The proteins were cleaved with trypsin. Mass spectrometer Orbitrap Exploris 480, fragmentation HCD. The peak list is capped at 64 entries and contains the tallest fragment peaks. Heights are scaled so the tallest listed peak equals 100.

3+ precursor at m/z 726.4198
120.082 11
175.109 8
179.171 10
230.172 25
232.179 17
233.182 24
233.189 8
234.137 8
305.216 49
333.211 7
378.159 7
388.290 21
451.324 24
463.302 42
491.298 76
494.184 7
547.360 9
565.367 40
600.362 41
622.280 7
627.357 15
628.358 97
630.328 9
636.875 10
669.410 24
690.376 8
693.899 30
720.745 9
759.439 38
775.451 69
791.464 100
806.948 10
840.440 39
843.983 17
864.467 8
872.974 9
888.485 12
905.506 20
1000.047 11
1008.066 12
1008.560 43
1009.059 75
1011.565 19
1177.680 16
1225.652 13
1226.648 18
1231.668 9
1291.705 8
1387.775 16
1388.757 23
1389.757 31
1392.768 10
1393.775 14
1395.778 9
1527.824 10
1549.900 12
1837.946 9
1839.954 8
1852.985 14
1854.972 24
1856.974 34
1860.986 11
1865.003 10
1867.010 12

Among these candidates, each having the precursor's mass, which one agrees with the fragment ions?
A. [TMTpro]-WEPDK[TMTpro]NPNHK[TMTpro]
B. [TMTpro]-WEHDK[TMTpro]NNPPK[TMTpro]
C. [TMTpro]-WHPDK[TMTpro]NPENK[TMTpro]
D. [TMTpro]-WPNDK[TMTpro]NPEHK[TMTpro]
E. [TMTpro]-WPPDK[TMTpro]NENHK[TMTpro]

C fits best.

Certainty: very high
Peaks accounted for: 305.216 is tag ion, 451.324 is y1, 463.302 is a1, 491.298 is b1, 547.360 is y2-H2O, 565.367 is y2, 600.362 is a2, 628.358 is b2, 636.875 is b5²⁺, 669.410 is y6²⁺, 693.899 is b6²⁺, 720.745 is precursor-NH3³⁺, 759.439 is internal-PDK[TMTpro]N, 775.451 is y8²⁺, 791.464 is y4, 806.948 is b8²⁺, 840.440 is b4, 843.983 is y9²⁺, 888.485 is y5-NH3, 905.506 is y5, 1549.900 is y8